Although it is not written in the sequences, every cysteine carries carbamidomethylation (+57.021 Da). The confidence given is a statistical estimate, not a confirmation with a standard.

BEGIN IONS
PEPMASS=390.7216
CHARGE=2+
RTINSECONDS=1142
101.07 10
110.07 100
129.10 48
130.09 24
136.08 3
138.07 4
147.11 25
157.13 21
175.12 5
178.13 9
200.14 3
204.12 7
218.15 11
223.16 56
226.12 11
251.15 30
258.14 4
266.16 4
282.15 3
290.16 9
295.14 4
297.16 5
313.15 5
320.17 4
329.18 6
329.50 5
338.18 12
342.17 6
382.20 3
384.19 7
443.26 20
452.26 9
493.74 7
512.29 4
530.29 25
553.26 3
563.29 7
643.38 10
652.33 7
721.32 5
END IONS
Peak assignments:
* 147.11 = y1 +K
* 218.15 = y2 +A
* 443.26 = y4 +PQ
* 530.29 = y5 +S
* 643.38 = y6 +I
* 251.15 = b2 +HI
* 338.18 = b3 +S
* 563.29 = b5 +PQ
* 282.15 = b5^2+
* 129.10 = y1-H2O
* 130.09 = y1-NH3
* 200.14 = y2-H2O
* 329.18 = y3-NH3
* 512.29 = y5-H2O
* 320.17 = b3-H2O
* 223.16 = a2
* 226.12 = int(PQ)
* 295.14 = int(SPQ-H2O)
* 297.16 = int(PQA)
* 313.15 = int(SPQ)
* 384.19 = int(SPQA)
* 101.07 = immonium Q
* 110.07 = immonium H
Rank 1: HISPQAK
Estimated probability: 0.99
Elemental formula: C34H57N11O10 | Intensity explained: 79% | Cleavages seen: 5 of 6 | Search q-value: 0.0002 | From protein: Alpha-galactosidase A (GLA, P06280) | Species: Homo sapiens | Neutral mass: 779.429 Da | Residues whose order the peaks leave open: P4-Q5

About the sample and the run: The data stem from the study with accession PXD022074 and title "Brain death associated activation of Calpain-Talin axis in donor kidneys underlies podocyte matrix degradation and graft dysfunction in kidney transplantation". Sampled organism(s): Homo sapiens. Peptides were produced with trypsin as the protease. MS used: Q Exactive HF.